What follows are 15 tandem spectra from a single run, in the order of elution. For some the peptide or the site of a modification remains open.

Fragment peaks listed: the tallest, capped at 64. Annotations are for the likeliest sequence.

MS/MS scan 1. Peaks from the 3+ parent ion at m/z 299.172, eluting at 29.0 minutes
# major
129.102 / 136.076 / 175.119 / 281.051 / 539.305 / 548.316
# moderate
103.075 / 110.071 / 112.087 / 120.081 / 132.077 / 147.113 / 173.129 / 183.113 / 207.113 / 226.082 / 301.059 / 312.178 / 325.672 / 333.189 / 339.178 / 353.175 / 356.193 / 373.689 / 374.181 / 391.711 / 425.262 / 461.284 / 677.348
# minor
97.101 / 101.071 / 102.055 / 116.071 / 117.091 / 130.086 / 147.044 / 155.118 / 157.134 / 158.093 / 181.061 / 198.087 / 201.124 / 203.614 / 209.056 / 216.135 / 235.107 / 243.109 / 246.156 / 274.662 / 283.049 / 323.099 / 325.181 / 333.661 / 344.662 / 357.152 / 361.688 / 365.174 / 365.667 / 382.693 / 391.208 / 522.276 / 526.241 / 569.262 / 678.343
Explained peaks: y1+ 175.119, y2+ 312.178, y3+ 425.262, y4+ 539.305, y6++ 391.208, b3+ 356.193, y1-NH3+ 158.093, y4-NH3+ 522.276, y5-NH3++ 325.672, y6-NH3++ 382.693, internal-NQN 357.152, Imm-Q 101.071, Imm-H 110.071, Imm-R-NH3 112.087, y6++ iso1 391.711
Possible sequences:
#1 INQNLHR via the M+1 peak: highly likely, 90%
Calculated mass: 893.4831 Da
Source protein: Ubiquitin conjugation factor E4 A (UBE4A, Q14139)
Measured neutral mass: 894.494 Da (M+1 peak)
Stretches of unproven order: N2-Q3

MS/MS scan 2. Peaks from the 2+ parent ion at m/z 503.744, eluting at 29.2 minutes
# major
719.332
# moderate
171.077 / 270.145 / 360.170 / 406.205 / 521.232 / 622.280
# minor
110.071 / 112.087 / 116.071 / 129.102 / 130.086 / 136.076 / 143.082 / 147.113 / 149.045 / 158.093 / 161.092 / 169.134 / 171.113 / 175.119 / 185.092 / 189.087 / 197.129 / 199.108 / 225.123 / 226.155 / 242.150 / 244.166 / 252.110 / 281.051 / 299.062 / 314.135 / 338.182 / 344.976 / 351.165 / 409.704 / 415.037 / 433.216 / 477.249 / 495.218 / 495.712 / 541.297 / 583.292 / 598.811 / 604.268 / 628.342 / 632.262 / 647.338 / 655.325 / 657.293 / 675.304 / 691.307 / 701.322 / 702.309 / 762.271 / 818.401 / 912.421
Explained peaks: y1+ 175.119, y4+ 406.205, y5+ 521.232, y6+ 622.280, y7+ 719.332, y7++ 360.170, y8+ 818.401, y8++ 409.704, b2+ 189.087, y1-NH3+ 158.093, y6-H2O+ 604.268, y7-H2O+ 701.322, y7-NH3+ 702.309, y7-H2O++ 351.165, b2-H2O+ 171.077, b3-H2O+ 270.145, a2+ 161.092, internal-VP-CO 169.134, internal-PT-CO 171.113, internal-VP 197.129, internal-PT 199.108, internal-PTD 314.135, Imm-R-NH3 112.087
Possible sequences:
#1 STVPTDGSSR: almost certain, 99%
Calculated mass: 1005.4727 Da
Source protein: Mitochondrial antiviral-signaling protein (MAVS, Q7Z434)
Measured neutral mass: 1005.473 Da
Cleavage: one end was not made by the enzyme
Stretches of unproven order: S1-T2, G7-S9

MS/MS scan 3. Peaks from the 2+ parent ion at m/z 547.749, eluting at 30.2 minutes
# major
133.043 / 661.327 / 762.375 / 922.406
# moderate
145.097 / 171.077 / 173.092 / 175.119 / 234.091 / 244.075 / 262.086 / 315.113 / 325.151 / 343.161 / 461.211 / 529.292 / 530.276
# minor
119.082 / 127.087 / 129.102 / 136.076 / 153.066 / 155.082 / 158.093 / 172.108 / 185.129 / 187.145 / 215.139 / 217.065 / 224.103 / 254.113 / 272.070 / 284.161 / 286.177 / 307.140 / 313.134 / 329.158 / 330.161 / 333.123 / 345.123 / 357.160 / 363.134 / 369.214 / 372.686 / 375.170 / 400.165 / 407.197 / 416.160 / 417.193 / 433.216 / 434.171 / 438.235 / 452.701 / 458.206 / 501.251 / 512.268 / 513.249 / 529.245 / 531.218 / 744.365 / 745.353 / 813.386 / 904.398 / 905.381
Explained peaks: y4+ 461.211, y6+ 661.327, y7+ 762.375, y8+ 922.406, b2+ 173.092, b3+ 333.123, b4+ 434.171, y5-NH3+ 531.218, y7-H2O+ 744.365, y7-NH3+ 745.353, y7-H2O++ 372.686, y8-H2O+ 904.398, y8-NH3+ 905.381, y8-H2O++ 452.701, b2-H2O+ 155.082, b3-H2O+ 315.113, b4-H2O+ 416.160, b5-H2O+ 529.245, a2+ 145.097, internal-TL-CO 187.145, internal-TL 215.139, internal-TC(+57.02)-CO 234.091, internal-TC(+57.02)-H2O 244.075, internal-TC(+57.02) 262.086, internal-TC(+57.02)T-H2O 345.123, internal-C(+57.02)TL-H2O 357.160, internal-TC(+57.02)T 363.134, internal-C(+57.02)TL 375.170, Imm-C(cam) 133.043
Possible sequences:
#1 ATC(+57.02)TLSGNRD: highly likely, 85%
Calculated mass: 1093.4822 Da
Source protein: Mitochondrial antiviral-signaling protein (MAVS, Q7Z434)
Measured neutral mass: 1093.483 Da
Cleavage: one end was not made by the enzyme
Stretches of unproven order: A1-T2, L5-S6, G7-D10

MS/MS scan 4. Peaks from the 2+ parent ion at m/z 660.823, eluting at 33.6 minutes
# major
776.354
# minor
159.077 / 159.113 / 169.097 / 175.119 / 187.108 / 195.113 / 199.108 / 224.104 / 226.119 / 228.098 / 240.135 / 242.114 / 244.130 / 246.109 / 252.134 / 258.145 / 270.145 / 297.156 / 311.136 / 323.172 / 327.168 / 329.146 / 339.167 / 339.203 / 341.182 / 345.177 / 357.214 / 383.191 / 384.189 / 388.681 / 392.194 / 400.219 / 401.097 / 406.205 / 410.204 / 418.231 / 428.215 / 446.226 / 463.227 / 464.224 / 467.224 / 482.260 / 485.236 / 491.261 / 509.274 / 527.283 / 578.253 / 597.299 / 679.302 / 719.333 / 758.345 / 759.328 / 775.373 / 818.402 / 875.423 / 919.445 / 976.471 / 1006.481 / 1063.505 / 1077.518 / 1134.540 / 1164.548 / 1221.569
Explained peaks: nothing assigned
Possible sequences: not identified
Measured neutral mass: 1319.631 Da

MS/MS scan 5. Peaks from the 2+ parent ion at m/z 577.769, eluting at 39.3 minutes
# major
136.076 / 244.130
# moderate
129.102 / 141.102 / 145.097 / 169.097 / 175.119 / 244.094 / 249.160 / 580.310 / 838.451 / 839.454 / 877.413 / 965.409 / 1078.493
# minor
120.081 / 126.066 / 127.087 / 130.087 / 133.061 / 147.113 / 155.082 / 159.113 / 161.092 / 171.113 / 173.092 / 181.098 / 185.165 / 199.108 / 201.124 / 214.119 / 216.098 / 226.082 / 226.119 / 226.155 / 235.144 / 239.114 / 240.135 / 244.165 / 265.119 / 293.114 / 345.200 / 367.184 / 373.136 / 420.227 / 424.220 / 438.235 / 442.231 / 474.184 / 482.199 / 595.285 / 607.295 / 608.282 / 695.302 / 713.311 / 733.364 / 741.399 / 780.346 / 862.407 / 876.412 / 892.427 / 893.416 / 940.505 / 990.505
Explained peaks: y3+ 244.130, y5+ 442.231, b2+ 244.094, b3+ 373.136, b4+ 474.184, b7+ 713.311, y3-H2O+ 226.119, y5-H2O+ 424.220, b2-H2O+ 226.082, b7-H2O+ 695.302, a2+ 216.098, internal-PAA 240.135, internal-PAAPT 438.235
Possible sequences:
#1 NEETPAAPTPAG: highly likely, 85%
Calculated mass: 1153.5251 Da
Source protein: Mitochondrial antiviral-signaling protein (MAVS, Q7Z434)
Measured neutral mass: 1153.523 Da
Cleavage: one end was not made by the enzyme
Stretches of unproven order: N1-E2, P5-A7, P8-T9, P10-G12

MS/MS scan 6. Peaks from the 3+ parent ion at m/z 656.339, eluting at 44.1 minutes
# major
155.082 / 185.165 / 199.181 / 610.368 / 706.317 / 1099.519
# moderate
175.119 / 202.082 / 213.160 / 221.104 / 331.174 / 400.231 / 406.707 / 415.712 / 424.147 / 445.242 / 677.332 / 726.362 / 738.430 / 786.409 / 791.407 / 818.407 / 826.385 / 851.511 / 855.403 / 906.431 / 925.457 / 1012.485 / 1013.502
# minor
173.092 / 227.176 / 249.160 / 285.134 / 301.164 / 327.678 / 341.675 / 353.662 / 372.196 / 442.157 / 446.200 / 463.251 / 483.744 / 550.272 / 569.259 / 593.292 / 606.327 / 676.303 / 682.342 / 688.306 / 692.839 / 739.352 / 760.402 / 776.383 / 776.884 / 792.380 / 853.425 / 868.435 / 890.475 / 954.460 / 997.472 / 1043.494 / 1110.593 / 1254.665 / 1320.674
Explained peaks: y1+ 175.119, y5+ 726.362, y6+ 855.403, b2+ 227.176, b6+ 786.409, b12++ 776.383, y6-CH4SO+ 791.407, y7-CH4SO+ 890.475, a2+ 199.181, b12++ iso1 776.884
Possible sequences:
#1 LLPHMH(+57.02)NIVEYM(+15.99)LQR: less likely, 30%
#2 LLPH(+57.02)MHNIVEYM(+15.99)LQR: less likely, 25%
#3 LLPHM(+57.02)HNIVEYM(+15.99)LQR: less likely, 20%
Measured neutral mass: 1965.995 Da

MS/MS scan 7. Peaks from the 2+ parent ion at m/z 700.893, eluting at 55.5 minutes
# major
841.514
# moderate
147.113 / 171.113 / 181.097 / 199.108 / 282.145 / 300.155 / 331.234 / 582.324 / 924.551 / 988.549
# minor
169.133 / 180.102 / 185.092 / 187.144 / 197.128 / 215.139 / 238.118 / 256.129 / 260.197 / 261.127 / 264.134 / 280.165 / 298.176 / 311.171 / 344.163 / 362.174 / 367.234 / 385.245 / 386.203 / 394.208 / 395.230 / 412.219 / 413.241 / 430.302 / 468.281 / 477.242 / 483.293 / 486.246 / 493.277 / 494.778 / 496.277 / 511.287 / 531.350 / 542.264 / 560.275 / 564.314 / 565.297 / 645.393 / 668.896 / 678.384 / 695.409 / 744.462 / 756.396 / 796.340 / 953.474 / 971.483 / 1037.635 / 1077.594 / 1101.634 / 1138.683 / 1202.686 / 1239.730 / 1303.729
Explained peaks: y1+ 147.113, y2+ 260.197, y3+ 331.234, y4+ 430.302, y5+ 531.350, y6+ 645.393, y7+ 744.462, y8+ 841.514, y9+ 988.549, y9++ 494.778, y10+ 1101.634, y11+ 1202.686, y12+ 1303.729, b2+ 199.108, b3+ 300.155, b4+ 413.241, b5+ 560.275, b7+ 756.396, b9+ 971.483, y9-CH4SO+ 924.551, y10-CH4SO+ 1037.635, y11-CH4SO+ 1138.683, y12-CH4SO+ 1239.730, b2-H2O+ 181.097, b3-H2O+ 282.145, b4-H2O+ 395.230, b5-CH4SO+ 496.277, b5-H2O+ 542.264, b9-H2O+ 953.474, b11-CH4SO+ 1077.594, a2+ 171.113, a4+ 385.245, p-CH4SO++ 668.896, internal-PV-CO 169.133, internal-TL-CO 187.144, internal-PV 197.128, internal-TL 215.139, internal-LM(+15.99) 261.127, internal-PVN 311.171, internal-M(+15.99)PV 344.163, internal-TLM(+15.99) 362.174, internal-NTVA 386.203, internal-PVNT 412.219, internal-PVNTV 511.287, internal-PVNTVA 582.324
Possible sequences:
#1 PTTLM(+15.99)PVNTVALK: almost certain, 99%
Calculated mass: 1399.7745 Da
Source protein: Mitochondrial antiviral-signaling protein (MAVS, Q7Z434)
Measured neutral mass: 1399.771 Da
Cleavage: one end was not made by the enzyme
Stretches of unproven order: none

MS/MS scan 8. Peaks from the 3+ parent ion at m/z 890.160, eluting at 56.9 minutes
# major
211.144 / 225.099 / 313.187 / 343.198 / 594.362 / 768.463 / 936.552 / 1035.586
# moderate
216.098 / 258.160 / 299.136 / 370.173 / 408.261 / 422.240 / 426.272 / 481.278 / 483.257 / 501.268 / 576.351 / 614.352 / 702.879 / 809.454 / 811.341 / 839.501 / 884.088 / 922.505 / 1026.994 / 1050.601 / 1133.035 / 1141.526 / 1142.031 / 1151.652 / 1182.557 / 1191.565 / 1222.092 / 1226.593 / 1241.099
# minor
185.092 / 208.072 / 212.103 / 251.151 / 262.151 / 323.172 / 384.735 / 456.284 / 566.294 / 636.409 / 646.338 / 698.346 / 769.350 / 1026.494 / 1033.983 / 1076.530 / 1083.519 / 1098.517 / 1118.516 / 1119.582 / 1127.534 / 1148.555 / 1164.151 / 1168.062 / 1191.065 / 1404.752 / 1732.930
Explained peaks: y3+ 343.198, y4+ 456.284, y7+ 768.463, y7++ 384.735, y8+ 839.501, y9+ 936.552, y10+ 1050.601, y11+ 1151.652, b2+ 211.144, b6+ 614.352, b11+ 1035.586, b15+ 1404.752, b15++ 702.879, b18+ 1732.930, y19-NH3++ 922.505, internal-PSN 299.136, internal-SKP 313.187, internal-PPGA 323.172, internal-PSNA 370.173, internal-PPGAV 422.240, internal-PSKL 426.272, internal-PAPSK 481.278, internal-PSNAL 483.257, internal-PTSSK 501.268, internal-PAPSKL 594.362, internal-PSKLPI 636.409
Possible sequences:
#1 LPTSSKPPGAVPSNALTNPAPSKLPIN: highly likely, 90%
Calculated mass: 2667.4596 Da
Source protein: Mitochondrial antiviral-signaling protein (MAVS, Q7Z434)
Measured neutral mass: 2667.458 Da
Cleavage: one end was not made by the enzyme
Stretches of unproven order: L1-P2, T3-K6, P7-V11, P12-A15, P21-K23, P25-N27

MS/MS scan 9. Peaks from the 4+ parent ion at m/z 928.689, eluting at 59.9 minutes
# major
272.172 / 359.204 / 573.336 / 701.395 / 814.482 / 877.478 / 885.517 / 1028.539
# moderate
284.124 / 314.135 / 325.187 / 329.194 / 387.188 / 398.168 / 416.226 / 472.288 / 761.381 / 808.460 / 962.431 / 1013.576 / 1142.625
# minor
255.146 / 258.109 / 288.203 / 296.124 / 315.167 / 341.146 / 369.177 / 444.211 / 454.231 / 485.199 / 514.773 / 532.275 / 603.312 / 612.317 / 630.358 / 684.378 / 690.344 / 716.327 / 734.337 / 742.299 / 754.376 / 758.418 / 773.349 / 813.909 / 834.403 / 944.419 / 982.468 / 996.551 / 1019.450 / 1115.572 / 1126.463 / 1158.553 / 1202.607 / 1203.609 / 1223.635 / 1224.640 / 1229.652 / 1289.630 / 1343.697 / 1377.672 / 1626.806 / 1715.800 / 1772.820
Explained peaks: y2+ 272.172, y3+ 359.204, y4+ 472.288, y5+ 573.336, y6+ 701.395, y7+ 814.482, y8+ 885.517, y9+ 1013.576, y10+ 1142.625, y11+ 1229.652, y12+ 1343.697, y15+ 1626.806, y15++ 813.909, b3+ 387.188, b6+ 734.337, b8+ 962.431, b10+ 1158.553, b15+ 1715.800, y2-NH3+ 255.146, y9-NH3+ 996.551, b3-H2O+ 369.177, b6-H2O+ 716.327, b8-H2O+ 944.419, internal-QE 258.109, internal-PE(+57.02) 284.124, internal-EPS-H2O 296.124, internal-EPS 314.135, internal-PVQ 325.187, internal-PGEN 398.168, internal-PVQE 454.231, internal-PGENS 485.199
Possible sequences:
#1 EKEPSYPMPVQETQAPE(+57.02)SPGENSEQALQTLSPR: about even, 40%
#2 EKEPSYPMPVQE(+57.02)TQAPESPGENSEQALQTLSPR: less likely, 30%
Measured neutral mass: 3710.727 Da

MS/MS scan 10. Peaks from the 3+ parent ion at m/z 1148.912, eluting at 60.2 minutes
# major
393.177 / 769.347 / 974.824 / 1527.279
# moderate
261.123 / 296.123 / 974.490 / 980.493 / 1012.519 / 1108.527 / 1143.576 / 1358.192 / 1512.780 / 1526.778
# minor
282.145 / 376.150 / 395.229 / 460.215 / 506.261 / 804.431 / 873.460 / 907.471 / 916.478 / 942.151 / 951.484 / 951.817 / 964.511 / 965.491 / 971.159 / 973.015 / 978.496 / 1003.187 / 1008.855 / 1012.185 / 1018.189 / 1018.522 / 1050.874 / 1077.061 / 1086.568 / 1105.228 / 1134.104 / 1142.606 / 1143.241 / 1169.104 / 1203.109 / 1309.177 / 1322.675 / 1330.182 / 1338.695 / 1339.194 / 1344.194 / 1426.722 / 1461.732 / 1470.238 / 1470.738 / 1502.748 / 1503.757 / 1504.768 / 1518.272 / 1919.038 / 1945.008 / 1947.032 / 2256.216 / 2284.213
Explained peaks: y2+ 296.123, y3+ 393.177, y4+ 506.261, y23++ 1169.104, y26++ 1338.695, b4+ 460.215, b7+ 769.347, b10+ 1108.527, b14+ 1502.748, b18++ 978.496, b23++ 1203.109, b26++ 1322.675, b27++ 1358.192, b28++ 1426.722, b29++ 1470.238, b30++ 1526.778, y3-NH3+ 376.150, y26-NH3++ 1330.182, b22-H2O++ 1143.576, b29-NH3++ 1461.732, b30-NH3++ 1518.272, p-NH3+++ 1143.241, internal-PY 261.123, internal-PPS 282.145, internal-PPSL 395.229, y26++ iso1 1339.194, b29++ iso1 1470.738, b14+ iso1 1503.757, b14+ iso2 1504.768, b30++ iso1 1527.279
Possible sequences:
#1 TSDRPPDPLEPPSLPAERPGPPTPAAAHSIPYN: highly likely, 90%
Calculated mass: 3443.7110 Da
Source protein: Mitochondrial antiviral-signaling protein (MAVS, Q7Z434)
Measured neutral mass: 3443.714 Da
Cleavage: one end was not made by the enzyme
Stretches of unproven order: T1-R4, P5-D7, P8-E10, P11-L14, P15-R18, P19-T23, P24-A26, Y32-N33

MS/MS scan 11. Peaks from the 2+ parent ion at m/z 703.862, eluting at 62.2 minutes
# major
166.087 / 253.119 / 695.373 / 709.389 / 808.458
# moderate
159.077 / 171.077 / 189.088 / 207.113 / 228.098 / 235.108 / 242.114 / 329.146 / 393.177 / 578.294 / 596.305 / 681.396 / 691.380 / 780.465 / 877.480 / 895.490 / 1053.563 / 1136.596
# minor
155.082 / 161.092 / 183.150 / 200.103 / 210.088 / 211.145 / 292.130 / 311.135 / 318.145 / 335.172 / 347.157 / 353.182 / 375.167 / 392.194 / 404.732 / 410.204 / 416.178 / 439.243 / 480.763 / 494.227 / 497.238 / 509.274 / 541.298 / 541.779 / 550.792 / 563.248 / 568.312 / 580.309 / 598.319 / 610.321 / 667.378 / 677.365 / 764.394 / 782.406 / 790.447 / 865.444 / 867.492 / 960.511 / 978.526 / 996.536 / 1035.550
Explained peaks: y1+ 166.087, y2+ 253.119, b2+ 211.145, b7+ 610.321, b8+ 709.389, b9+ 808.458, b10+ 895.490, b11+ 996.536, b12+ 1053.563, y2-H2O+ 235.108, y4-H2O+ 393.177, y5-H2O+ 494.227, b8-H2O+ 691.380, b9-H2O+ 790.447, b10-H2O+ 877.480, b11-H2O+ 978.526, b12-H2O+ 1035.550, b13-H2O+ 1136.596, a2+ 183.150, a8+ 681.396, a9+ 780.465, a10+ 867.492, internal-PG 155.082, internal-TG 159.077, internal-ST-CO 161.092, internal-ST-H2O 171.077, internal-ST 189.088, internal-STGT 347.157, internal-PGPT 353.182, internal-PGPTG 410.204, internal-PGPTGS 497.238, internal-PTGSVV 541.298
Possible sequences:
#1 LPGPTGSVVSTGTSF: almost certain, 98%
Calculated mass: 1405.7089 Da
Source protein: Mitochondrial antiviral-signaling protein (MAVS, Q7Z434)
Measured neutral mass: 1405.709 Da
Cleavage: one end was not made by the enzyme
Stretches of unproven order: L1-P2, G3-S7

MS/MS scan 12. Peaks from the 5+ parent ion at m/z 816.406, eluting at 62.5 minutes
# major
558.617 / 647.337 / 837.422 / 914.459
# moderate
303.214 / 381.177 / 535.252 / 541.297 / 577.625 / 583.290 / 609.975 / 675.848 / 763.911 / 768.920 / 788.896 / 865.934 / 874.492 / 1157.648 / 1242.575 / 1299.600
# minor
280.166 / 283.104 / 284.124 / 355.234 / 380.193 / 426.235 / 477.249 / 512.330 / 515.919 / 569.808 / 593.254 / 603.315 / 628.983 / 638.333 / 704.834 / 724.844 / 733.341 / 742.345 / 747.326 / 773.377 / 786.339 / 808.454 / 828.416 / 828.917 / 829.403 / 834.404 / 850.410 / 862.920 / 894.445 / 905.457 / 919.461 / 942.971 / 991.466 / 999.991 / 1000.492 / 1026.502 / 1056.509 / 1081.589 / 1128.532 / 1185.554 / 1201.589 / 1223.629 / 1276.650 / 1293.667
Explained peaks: y2+ 303.214, y10+ 1081.589, y10++ 541.297, y12+ 1293.667, y12++ 647.337, y15++ 788.896, y16++ 837.422, y16+++ 558.617, y17++ 865.934, y17+++ 577.625, y18++ 914.459, y18+++ 609.975, y20++ 999.991, b10+ 1056.509, b11+ 1185.554, b12+ 1299.600, b14++ 742.345, b16++ 862.920, b17++ 919.461, y12-NH3+ 1276.650, y12-H2O++ 638.333, y16-H2O++ 828.416, y18-H2O++ 905.457, b14-H2O++ 733.341, internal-PAD 284.124, internal-IQL 355.234, internal-PPAD 381.177, internal-PSIQ 426.235, internal-PGPPAD 535.252, internal-PPADPD 593.254, y16-H2O++ iso1 828.917, y20++ iso1 1000.492
Possible sequences:
#1 SEGTFGIH(+57.02)VAENPSIQLLEGNPGPPADPDGGPRPQADRK: less likely, 20%
#2 SE(+57.02)GTFGIHVAENPSIQLLEGNPGPPADPDGGPRPQADRK: less likely, 15%
Measured neutral mass: 4076.994 Da

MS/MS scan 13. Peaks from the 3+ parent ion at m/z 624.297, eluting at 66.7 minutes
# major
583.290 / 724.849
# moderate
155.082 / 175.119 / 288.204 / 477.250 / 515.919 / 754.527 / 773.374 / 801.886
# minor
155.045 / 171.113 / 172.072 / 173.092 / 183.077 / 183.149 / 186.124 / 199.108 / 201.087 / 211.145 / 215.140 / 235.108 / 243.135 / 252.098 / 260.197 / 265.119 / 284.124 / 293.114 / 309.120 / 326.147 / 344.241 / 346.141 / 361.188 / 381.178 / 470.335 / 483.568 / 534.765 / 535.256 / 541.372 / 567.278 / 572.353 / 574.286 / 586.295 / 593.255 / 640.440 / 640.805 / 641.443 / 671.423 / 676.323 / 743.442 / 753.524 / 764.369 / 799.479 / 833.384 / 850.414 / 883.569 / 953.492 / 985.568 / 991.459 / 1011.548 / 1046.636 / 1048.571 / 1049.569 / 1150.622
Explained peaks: y1+ 175.119, y3+ 361.188, y5+ 586.295, y9+ 953.492, y9++ 477.250, y10++ 534.765, y11++ 583.290, y12++ 640.805, y13++ 676.323, y14++ 724.849, y15++ 773.374, y16++ 801.886, y17++ 850.414, y17+++ 567.278, b2+ 172.072, b4+ 326.147, y11-H2O++ 574.286, y15-H2O++ 764.369, b2-NH3+ 155.045, b3-NH3+ 252.098, b4-NH3+ 309.120, internal-PG 155.082, internal-PAD 284.124, internal-PPAD 381.178, internal-PGPPAD 535.256, internal-PPADPD 593.255
Possible sequences:
#1 GNPGPPADPDGGPRPQADR: almost certain, 99%
Calculated mass: 1869.8718 Da
Source protein: Mitochondrial antiviral-signaling protein (MAVS, Q7Z434)
Measured neutral mass: 1869.869 Da
Cleavage: one end was not made by the enzyme
Stretches of unproven order: G1-N2, G11-R14, P15-Q16, A17-D18

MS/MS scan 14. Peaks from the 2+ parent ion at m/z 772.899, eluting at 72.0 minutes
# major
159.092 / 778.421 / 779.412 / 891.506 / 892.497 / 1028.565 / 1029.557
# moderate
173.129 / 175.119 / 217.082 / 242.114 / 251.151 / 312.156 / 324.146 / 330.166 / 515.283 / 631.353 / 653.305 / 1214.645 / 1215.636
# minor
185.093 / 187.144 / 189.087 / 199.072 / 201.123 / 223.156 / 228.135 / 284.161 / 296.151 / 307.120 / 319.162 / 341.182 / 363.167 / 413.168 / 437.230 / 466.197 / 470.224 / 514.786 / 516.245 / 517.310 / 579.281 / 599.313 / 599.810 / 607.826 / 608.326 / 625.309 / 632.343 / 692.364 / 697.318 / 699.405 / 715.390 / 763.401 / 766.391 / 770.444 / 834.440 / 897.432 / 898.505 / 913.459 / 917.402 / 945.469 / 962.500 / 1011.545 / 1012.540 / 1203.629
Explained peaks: y1+ 175.119, y4+ 517.310, y5+ 632.343, y6+ 779.412, y7+ 892.497, y8+ 1029.557, y8++ 515.283, y9+ 1215.636, y9++ 608.326, y11++ 715.390, b2+ 217.082, b3+ 330.166, b4+ 516.245, b5+ 653.305, b6+ 766.391, b7+ 913.459, y8-H2O+ 1011.545, y8-NH3+ 1012.540, y9-H2O++ 599.313, y9-NH3++ 599.810, b2-H2O+ 199.072, b3-H2O+ 312.156, a2+ 189.087, a5+ 625.309, internal-HL-CO 223.156, internal-HL 251.151, internal-WH-CO 296.151, internal-WH 324.146, internal-LWH 437.230, Imm-W 159.092
Possible sequences:
#1 DTLWHLFN(+0.98)TLQR: highly likely, 90%
Calculated mass: 1543.7783 Da
Source protein: Mitochondrial antiviral-signaling protein (MAVS, Q7Z434)
Measured neutral mass: 1543.783 Da
Stretches of unproven order: T9-Q11

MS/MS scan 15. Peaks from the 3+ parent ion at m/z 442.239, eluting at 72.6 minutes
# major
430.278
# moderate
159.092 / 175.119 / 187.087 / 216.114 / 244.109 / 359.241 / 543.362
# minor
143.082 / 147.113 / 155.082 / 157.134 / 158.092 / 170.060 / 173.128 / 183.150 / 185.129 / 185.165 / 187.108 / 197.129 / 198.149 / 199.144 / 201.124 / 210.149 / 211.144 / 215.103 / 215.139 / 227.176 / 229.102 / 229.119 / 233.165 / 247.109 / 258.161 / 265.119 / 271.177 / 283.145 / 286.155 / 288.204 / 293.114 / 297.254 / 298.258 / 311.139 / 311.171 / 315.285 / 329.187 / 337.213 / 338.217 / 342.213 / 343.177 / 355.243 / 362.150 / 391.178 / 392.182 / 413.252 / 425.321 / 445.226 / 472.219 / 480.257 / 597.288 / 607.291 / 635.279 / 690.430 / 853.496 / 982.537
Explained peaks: y1+ 175.119, y2+ 288.204, y3+ 359.241, y4+ 430.278, y5+ 543.362, y6+ 690.430, y7+ 853.496, y8+ 982.537, b2+ 244.109, b3+ 343.177, b4+ 472.219, b5+ 635.279, y1-NH3+ 158.092, y2-NH3+ 271.177, y3-NH3+ 342.213, y4-NH3+ 413.252, a2+ 216.114, a5+ 607.291, internal-AA 143.082, internal-IA-CO 157.134, internal-IA 185.129, internal-VE-CO 201.124, internal-VE 229.119, internal-WV-CO 258.161, internal-EY-CO 265.119, internal-YF-CO 283.145, internal-WV 286.155, internal-EY 293.114, internal-YF 311.139, internal-VEY 392.182, Imm-W 159.092
Possible sequences:
#1 GWVEYFIAALR: almost certain, 99%
Calculated mass: 1323.6976 Da
Source protein: Mitochondrial antiviral-signaling protein (MAVS, Q7Z434)
Measured neutral mass: 1323.695 Da
Cleavage: one end was not made by the enzyme
Stretches of unproven order: G1-W2

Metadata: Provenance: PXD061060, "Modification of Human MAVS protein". Sample organism: Homo sapiens. The study maps succination sites on the human MAVS protein. MAVS was expressed in HEK293 cells, immunoprecipitated, gel-purified and digested with trypsin for LC-MS/MS identification of modified residues. The sample: strain: HEK293; material: immunoprecipitated MAVS protein gel band; genotype: MAVS overexpression (plasmid transfection); time: 24 h after transfection; extract: MAVS immunoprecipitation, in-gel trypsin digest. Proteolytic enzyme: trypsin. Spectra were recorded on Orbitrap Exploris 480 using HCD fragmentation.